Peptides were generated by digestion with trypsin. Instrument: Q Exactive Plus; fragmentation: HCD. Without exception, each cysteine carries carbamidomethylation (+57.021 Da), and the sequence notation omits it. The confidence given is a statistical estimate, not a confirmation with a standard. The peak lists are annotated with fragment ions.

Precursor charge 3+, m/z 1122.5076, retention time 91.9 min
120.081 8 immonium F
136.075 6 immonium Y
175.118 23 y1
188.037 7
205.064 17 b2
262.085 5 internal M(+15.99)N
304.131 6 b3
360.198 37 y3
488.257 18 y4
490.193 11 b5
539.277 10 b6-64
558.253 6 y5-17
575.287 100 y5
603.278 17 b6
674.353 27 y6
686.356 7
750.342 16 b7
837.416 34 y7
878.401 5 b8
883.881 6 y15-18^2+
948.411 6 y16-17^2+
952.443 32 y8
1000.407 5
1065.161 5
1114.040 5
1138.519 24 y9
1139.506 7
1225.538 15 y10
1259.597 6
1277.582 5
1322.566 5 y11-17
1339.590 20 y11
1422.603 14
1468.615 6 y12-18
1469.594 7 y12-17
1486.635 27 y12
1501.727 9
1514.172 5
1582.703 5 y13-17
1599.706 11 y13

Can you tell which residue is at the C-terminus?
It is arginine (R).

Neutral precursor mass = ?
3364.501 Da. Working: subtract the proton mass 1.00728 from the m/z, then multiply by 3.

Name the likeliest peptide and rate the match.
GM(+15.99)VDALFQGATGMGTQNAIM(+15.99)NSWDYVSQGQR 99%

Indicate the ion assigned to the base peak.
The ion at m/z 575.287 is y5, corresponding to the last 5 residues (SQGQR), charge 1+.

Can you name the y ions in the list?
y1, y3, y4, y5, y6, y7, y8, y9, y10, y11, y12 and y13.

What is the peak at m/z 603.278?
The ion b6 accounts for m/z 603.278: the first 6 residues (GMVDAL), charge 1+.